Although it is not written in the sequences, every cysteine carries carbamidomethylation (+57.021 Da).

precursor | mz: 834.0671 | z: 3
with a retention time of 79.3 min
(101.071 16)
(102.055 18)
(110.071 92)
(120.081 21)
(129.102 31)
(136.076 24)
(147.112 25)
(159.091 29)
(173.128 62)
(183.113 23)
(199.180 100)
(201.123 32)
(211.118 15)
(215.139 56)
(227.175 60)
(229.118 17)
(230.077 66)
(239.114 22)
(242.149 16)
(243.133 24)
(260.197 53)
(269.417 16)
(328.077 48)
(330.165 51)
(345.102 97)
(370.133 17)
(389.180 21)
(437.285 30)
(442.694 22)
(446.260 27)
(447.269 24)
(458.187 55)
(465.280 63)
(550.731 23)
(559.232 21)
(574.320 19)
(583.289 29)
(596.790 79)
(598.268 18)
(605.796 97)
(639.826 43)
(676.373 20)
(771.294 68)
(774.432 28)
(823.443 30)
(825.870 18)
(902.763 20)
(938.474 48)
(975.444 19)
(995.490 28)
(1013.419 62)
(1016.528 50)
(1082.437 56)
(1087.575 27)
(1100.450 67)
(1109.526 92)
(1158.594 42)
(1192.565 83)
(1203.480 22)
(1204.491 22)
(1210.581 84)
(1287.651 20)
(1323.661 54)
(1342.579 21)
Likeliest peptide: HELEM[Oxidation]DLESLEAANQSLQADLK
Certainty: 99%
Modified residues: oxidation on M5
Molecular formula: C104H170N28O41S
Precursor mass error: -0.2 ppm
Backbone bonds with an ion: 13 of 21
From protein: Unconventional myosin-XVIIIa (Myo18a, Q9JMH9)
Position in protein: 1898-1919
Organism: Mus musculus
Measured neutral mass: 2499.179 Da
Order taken from the database: H1-D6, N14-Q15, S16-L17, A19-D20
Fragment ions: 101.071 = imm(Q); 102.055 = imm(E); 110.071 = imm(H); 129.102 = y1-H2O; 147.112 = y1; 239.114 = a2; 260.197 = y2; 330.165 = int LES; 442.694 = b7^2+; 446.260 = y4; 550.731 = b9^2+; 574.320 = y5; 598.268 = b10-H2O^2+; 771.294 = b6; 774.432 = y7; 1013.419 = b8; 1016.528 = y9; 1082.437 = b9-H2O; 1087.575 = y10; 1100.450 = b9; 1158.594 = y11; 1287.651 = y12; 1342.579 = b11

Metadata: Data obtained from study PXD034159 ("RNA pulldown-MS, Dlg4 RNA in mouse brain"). The sample was sourced from Mus musculus. Recorded for this sample: material: brain lysate; extract: RNA pulldown eluate (biotin elution). The protease used was trypsin. Spectrometer: Q Exactive HF.